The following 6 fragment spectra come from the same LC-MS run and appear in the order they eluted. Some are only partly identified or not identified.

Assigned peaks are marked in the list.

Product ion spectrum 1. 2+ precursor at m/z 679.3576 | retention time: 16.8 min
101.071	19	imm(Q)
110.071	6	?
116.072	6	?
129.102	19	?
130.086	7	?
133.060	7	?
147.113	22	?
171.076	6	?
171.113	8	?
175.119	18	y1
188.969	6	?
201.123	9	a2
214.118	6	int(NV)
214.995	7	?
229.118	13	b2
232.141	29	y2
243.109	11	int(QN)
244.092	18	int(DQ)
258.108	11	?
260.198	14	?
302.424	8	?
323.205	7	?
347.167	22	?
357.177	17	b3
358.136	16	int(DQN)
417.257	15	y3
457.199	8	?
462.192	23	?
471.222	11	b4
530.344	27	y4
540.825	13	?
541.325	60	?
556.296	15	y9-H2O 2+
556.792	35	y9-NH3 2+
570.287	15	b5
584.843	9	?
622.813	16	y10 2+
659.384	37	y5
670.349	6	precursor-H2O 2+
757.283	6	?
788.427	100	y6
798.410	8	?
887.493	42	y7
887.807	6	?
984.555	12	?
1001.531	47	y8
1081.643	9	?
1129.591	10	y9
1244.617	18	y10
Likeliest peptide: IDQNVEELK[Carbamidomethyl]GR - 90%

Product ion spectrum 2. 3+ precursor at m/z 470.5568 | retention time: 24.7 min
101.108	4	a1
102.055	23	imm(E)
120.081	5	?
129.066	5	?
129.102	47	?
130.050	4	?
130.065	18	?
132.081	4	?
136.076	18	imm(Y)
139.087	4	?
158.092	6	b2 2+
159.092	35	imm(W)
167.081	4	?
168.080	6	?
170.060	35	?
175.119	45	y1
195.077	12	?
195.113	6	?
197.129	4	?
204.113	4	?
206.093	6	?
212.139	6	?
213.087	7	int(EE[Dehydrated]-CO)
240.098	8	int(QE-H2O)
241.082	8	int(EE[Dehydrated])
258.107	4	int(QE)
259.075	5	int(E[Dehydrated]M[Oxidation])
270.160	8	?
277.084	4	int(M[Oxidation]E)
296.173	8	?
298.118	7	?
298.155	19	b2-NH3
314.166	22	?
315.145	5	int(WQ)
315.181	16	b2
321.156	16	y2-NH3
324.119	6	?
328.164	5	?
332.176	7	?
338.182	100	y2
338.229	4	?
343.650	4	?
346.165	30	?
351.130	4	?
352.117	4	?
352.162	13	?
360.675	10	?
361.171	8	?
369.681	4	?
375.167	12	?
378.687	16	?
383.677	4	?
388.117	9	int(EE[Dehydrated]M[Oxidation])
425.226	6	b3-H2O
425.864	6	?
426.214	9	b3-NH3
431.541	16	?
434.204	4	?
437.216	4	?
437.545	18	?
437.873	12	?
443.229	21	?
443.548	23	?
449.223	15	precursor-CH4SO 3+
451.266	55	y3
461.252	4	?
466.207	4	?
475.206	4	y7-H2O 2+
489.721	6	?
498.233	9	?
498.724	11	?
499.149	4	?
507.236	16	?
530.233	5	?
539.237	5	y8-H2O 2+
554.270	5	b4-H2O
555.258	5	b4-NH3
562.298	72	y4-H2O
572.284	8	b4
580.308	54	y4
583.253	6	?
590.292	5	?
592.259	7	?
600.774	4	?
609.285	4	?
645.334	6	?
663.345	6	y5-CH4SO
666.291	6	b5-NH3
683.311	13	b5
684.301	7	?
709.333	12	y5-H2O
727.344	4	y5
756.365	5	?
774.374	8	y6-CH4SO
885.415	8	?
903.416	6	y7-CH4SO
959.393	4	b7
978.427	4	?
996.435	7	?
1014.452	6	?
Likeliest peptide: KWQEE[Dehydrated]M[Oxidation]ELYR - 85%; KWQE[Dehydrated]EM[Oxidation]ELYR - 5%
Same sequence; the site is what is uncertain.

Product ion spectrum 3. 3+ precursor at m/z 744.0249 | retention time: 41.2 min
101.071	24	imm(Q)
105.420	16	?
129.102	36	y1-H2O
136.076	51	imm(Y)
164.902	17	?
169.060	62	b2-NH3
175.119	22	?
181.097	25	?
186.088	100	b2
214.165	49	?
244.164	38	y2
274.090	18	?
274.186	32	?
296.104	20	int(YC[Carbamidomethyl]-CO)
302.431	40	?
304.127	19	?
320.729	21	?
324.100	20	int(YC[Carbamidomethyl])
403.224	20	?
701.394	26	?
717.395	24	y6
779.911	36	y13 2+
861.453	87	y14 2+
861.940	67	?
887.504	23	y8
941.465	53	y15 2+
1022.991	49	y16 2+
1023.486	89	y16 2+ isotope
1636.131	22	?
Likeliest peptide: GQYC[Carbamidomethyl]YELDEK[Carbamidomethyl]AVRPGYPK - 30%; another sequence or form - 70%

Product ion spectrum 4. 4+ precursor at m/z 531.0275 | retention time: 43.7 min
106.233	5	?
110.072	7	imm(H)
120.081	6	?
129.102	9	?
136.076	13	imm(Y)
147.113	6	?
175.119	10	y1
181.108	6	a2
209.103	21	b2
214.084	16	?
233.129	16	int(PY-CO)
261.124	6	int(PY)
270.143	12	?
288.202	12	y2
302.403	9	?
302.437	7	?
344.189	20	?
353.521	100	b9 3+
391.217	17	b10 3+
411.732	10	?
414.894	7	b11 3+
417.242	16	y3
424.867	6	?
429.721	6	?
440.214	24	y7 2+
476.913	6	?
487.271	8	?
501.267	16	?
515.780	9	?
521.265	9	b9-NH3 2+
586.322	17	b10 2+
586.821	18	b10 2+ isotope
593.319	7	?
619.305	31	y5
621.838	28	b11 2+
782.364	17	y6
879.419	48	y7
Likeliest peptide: AHVDALRTH[Carbamidomethyl]LAPYSDELR - 60%; AHVD[Carbamidomethyl]ALRTHLAPYSDELR - 5%; another sequence or form - 35%
Same sequence; the site is what is uncertain.

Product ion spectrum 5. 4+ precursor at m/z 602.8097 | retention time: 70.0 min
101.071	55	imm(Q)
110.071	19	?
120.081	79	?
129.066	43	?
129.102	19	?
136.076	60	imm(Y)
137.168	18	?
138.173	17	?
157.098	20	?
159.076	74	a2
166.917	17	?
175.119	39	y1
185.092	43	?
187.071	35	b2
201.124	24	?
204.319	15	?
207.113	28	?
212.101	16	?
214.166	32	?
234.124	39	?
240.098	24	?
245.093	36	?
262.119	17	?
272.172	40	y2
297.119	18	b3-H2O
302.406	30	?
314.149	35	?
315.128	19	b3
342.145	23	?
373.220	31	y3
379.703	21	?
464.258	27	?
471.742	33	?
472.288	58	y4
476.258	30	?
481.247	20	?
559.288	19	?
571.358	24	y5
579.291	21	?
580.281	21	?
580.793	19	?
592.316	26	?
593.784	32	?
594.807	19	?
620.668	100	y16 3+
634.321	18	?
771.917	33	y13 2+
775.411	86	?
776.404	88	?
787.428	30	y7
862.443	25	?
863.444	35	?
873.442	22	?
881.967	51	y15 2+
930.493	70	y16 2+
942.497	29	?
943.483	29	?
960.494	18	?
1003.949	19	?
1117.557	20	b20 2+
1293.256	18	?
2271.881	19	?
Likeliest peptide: DAQYAPGYDK[Carbamidomethyl]VKDISEVVTPR - 35%; DAQYAPGYDKVK[Carbamidomethyl]DISEVVTPR - 35%; another sequence or form - 30%
Same sequence; the site is what is uncertain.

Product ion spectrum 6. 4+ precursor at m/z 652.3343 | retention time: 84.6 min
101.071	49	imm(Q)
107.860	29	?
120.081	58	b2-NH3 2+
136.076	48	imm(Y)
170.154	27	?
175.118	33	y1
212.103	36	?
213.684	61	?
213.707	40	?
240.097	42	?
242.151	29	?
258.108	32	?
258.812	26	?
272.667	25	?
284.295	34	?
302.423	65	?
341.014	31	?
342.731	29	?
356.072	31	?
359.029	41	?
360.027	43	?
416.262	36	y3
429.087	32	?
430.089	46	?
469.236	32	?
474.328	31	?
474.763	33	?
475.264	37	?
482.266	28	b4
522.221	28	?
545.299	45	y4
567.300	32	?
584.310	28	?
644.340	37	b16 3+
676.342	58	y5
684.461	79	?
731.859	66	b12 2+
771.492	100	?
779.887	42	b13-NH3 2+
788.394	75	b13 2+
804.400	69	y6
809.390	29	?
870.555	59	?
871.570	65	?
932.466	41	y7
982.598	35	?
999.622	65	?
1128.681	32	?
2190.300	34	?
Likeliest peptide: RVEPYGENFNK[Carbamidomethyl]ALVQQMEQLR - 30%; [Carbamidomethyl]-RVEPYGENFNKALVQQMEQLR - 5%; another sequence or form - 65%
Same sequence; the site is what is uncertain.

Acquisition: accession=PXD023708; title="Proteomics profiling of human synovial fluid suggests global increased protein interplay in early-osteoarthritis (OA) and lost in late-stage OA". Sample source (organism): Homo sapiens. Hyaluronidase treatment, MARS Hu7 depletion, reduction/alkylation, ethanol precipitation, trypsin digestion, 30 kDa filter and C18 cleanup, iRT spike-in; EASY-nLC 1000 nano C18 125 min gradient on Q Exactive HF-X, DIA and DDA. Protease used: trypsin. Instrument and fragmentation method: Q Exactive HF-X, HCD.